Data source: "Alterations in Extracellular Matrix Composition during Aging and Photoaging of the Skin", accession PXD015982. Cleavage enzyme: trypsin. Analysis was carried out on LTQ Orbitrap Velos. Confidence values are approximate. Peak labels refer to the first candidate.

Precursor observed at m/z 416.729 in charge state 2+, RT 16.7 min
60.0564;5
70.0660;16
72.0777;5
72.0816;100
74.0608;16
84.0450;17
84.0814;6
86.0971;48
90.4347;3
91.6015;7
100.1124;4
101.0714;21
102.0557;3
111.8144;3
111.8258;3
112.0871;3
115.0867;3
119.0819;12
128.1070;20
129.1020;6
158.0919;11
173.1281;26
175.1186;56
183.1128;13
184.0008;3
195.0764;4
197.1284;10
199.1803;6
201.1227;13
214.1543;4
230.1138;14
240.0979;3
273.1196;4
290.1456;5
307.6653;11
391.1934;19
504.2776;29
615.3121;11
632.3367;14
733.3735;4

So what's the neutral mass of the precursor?
It is 831.443 Da, since (m/z − 1.00728) × 2 gives that value.

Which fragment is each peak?
- 72.0816: imm. V
- 74.0608: imm. T
- 84.0450: imm. Q-NH3
- 86.0971: imm. L/I
- 101.0714: imm. Q
- 112.0871: imm. R-NH3
- 158.0919: y1-NH3
- 173.1281: a2
- 175.1186: y1
- 183.1128: b2-H2O
- 201.1227: b2
- 230.1138: int(TQ)
- 273.1196: y2-NH3
- 290.1456: y2
- 307.6653: y5-H2O^2+
- 391.1934: y3
- 504.2776: y4
- 615.3121: y5-NH3
- 632.3367: y5

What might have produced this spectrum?
VTQLTDR (confidence 99%)

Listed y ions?
y1, y2, y3, y4 and y5.